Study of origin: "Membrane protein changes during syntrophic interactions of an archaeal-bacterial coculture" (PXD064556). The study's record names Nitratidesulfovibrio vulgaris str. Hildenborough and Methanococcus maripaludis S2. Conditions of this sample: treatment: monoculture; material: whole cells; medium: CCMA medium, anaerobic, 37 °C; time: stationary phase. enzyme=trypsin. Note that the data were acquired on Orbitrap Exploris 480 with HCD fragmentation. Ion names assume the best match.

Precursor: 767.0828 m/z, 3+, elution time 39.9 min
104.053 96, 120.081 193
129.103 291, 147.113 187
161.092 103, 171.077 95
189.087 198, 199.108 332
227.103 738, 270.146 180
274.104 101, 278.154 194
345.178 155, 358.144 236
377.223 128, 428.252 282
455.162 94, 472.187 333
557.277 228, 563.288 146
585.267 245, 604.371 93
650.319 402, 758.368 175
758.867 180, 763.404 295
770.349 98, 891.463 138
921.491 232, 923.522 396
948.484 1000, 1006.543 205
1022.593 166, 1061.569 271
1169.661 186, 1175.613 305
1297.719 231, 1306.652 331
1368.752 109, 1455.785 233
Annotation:
m/z 147.113: y1 +K
m/z 604.371: y5
m/z 923.522: y8 +GYV
m/z 1022.593: y9 +V
m/z 1169.661: y10 +F
m/z 1297.719: y12 +GA
m/z 1368.752: y13 +A
m/z 1455.785: y14 +S
m/z 921.491: y18++
m/z 1006.543: y20++ +GL
m/z 189.087: b2 +ST
m/z 345.178: b4 +VG
m/z 129.103: y1-H2O
m/z 171.077: b2-H2O
m/z 270.146: b3-H2O
m/z 161.092: a2
m/z 274.104: internal-GDT
m/z 120.081: Imm-F
Top hit: STVGLGDTISAGAFVGYVSELKK
Conf.: 0.99
Alternative assignments: n/a
Modifications: none
Mass error: +6.9 ppm
Share of listed intensity explained: 35%
Bonds covered: 12 of 22
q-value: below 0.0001
Protein: ADP-specific phosphofructokinase (pfkC, Q6LXQ3)
Residues: 437-459
Protein's organism: Methanococcus maripaludis
Observed mass: 2298.227 Da